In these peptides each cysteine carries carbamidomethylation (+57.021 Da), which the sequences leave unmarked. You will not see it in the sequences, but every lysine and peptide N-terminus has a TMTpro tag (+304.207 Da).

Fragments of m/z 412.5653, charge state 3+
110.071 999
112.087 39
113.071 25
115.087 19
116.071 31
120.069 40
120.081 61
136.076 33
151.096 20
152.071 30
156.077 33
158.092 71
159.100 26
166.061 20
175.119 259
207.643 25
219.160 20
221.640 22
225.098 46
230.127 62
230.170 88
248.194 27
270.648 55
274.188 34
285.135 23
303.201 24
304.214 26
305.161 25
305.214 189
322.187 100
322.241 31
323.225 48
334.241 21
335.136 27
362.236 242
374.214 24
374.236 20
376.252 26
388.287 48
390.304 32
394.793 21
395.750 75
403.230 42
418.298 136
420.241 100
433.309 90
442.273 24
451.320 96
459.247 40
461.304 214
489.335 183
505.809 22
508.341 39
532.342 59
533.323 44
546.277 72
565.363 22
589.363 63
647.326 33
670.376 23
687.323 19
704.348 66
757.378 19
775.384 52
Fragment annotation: y1 at 175.119 | y2 at 322.187 | y3 at 459.247 | y3²⁺ at 230.127 | y4 at 546.277 | y5 at 647.326 | y6 at 704.348 | y7 at 775.384 | b1 at 362.236 | b2 at 461.304 | b3 at 532.342 | b4 at 589.363 | y1-NH3 at 158.092 | y2-NH3 at 305.161 | y6-NH3 at 687.323 | y7-H2O at 757.378 | a1 at 334.241 | a2 at 433.309 | SH internal at 225.098 | HF internal at 285.135 | Imm-H at 110.071 | Imm-R-NH3 at 112.087 | Imm-F at 120.081 | intact tag at 305.214
Candidate: GVAGTSHFR (0.99)
Modified residues: only the fixed ones
Elemental formula: C48[13C]7H87N15[15N]2O15
Taxon: Homo sapiens
Precursor neutral mass: 1234.674 Da
Order not fixed by the main ion series: none

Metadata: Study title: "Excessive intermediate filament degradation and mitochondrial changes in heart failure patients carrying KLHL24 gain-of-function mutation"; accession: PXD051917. Biological source: Homo sapiens. The digest was prepared with trypsin. Note that the data were acquired on Orbitrap Exploris 480 with HCD fragmentation.